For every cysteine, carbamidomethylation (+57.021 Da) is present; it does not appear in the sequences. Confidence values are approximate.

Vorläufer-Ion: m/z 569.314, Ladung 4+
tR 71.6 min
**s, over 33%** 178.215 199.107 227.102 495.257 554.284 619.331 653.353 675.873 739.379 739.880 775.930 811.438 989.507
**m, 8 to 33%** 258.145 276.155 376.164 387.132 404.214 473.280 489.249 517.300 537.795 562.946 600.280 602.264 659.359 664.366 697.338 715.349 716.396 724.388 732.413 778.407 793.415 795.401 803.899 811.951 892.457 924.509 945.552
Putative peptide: RPWNVASLIYETKGEKNLR
Probability correct: 0.99
PTMs: none; Chemical formula: C102H164N30O29; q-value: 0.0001; Species: Macaca mulatta; Neutral mass: 2273.227 Da
Fragment annotation:
716.396  y6
945.552  y8
473.280  y8^2
537.795  y9^2
619.331  y10^2
675.873  y11^2
732.413  y12^2
775.930  y13^2
811.438  y14^2
554.284  b4
653.353  b5
724.388  b6
924.509  b8
793.415  b7-H2O
258.145  int EK

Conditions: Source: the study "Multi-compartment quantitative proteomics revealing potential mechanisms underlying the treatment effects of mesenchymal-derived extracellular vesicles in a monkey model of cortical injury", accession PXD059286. Sample: Macaca mulatta. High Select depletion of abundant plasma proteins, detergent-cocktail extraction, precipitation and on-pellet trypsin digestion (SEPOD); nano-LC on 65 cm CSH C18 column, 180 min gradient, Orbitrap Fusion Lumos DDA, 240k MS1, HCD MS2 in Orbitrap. Conditions of this sample: material: depleted plasma; health: cortical injury of primary motor cortex; time: 14 days after injury (before second infusion). Protease used: trypsin. Setup: Orbitrap Fusion Lumos, HCD.